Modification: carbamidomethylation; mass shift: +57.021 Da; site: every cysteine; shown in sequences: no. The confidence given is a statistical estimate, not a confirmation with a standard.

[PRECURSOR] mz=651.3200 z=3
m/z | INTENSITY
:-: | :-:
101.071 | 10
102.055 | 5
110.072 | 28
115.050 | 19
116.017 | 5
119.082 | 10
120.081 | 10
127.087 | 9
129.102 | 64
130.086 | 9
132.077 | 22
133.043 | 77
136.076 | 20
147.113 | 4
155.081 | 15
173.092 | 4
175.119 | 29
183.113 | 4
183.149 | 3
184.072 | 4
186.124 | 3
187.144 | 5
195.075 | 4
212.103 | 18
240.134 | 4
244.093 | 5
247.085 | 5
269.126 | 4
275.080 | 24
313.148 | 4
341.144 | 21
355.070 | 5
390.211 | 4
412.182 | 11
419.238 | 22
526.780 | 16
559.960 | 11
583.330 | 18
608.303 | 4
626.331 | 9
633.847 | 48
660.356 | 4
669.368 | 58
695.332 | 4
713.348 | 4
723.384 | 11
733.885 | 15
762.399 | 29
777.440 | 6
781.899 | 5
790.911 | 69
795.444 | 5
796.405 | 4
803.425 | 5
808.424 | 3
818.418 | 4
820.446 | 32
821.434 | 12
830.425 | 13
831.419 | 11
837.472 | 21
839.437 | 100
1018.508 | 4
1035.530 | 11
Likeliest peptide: GGCPGGEATLSQPPPRGGTR [near certain]
Cleavages seen: 12 of 19
Protein: Transcription factor BTF3 (BTF3, P20290)
Protein positions: 20-39
Protein's organism: Homo sapiens
Assigned peaks:
mz,ion
175.119,y1
390.211,y4
837.472,y8
419.238,y8 2+
526.780,y10 2+
583.330,y11 2+
633.847,y12 2+
669.368,y13 2+
733.885,y14 2+
762.399,y15 2+
790.911,y16 2+
839.437,y17 2+
559.960,y17 3+
115.050,b2
275.080,b3
626.331,y6-NH3
723.384,y7-NH3
820.446,y8-NH3
1035.530,y10-NH3
660.356,y13-H2O 2+
781.899,y16-H2O 2+
830.425,y17-H2O 2+
247.085,a3
127.087,internal PG-CO
155.081,internal PG
173.092,internal AT
212.103,internal PGG
244.093,internal GGE
313.148,internal SQP
341.144,internal PGGE
412.182,internal PGGEA
101.071,Q immonium
102.055,E immonium
133.043,C(cam) immonium

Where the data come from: The sample is from Homo sapiens. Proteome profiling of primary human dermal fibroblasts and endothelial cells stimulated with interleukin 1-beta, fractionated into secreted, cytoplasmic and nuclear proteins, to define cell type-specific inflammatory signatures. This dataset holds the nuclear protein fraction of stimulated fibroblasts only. The sample: material: fibroblast cells; treatment: interleukin 1-beta; extract: nuclear protein fraction; method: data-dependent LC-MS/MS, Q Exactive, label-free. Protein cleavage by trypsin. The spectra were recorded with HCD fragmentation.